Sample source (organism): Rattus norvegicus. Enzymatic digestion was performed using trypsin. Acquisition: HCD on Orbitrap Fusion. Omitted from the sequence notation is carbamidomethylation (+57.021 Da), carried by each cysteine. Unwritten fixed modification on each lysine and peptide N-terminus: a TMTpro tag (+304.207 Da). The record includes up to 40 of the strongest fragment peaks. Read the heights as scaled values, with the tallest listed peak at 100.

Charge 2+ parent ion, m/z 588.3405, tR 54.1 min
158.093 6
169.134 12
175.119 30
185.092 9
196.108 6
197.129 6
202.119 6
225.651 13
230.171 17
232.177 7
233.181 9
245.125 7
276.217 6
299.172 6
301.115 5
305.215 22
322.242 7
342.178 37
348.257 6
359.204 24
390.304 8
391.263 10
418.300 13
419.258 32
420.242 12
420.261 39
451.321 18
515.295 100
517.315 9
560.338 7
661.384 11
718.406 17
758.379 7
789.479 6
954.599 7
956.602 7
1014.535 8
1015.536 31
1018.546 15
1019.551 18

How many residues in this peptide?
Number of residues: 8.

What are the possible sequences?
LQDGVPSR (confidence 90%)

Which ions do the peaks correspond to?
y1: 175.119
y3: 359.204
y5: 515.295
y7: 758.379
b1: 418.300
b3: 661.384
b4: 718.406
y1-17: 158.093
y2-17: 245.125
y3-17: 342.178
a1: 390.304
VP-28 internal: 169.134
PS internal: 185.092
VP internal: 197.129
QDG internal: 301.115
tag ion: 305.215

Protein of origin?
Ig-like domain-containing protein (ENSRNOG00000068268, M0R628), residues 69 to 76; it is shared, with other genes numbering 7.

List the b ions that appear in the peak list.
b1, b3 and b4.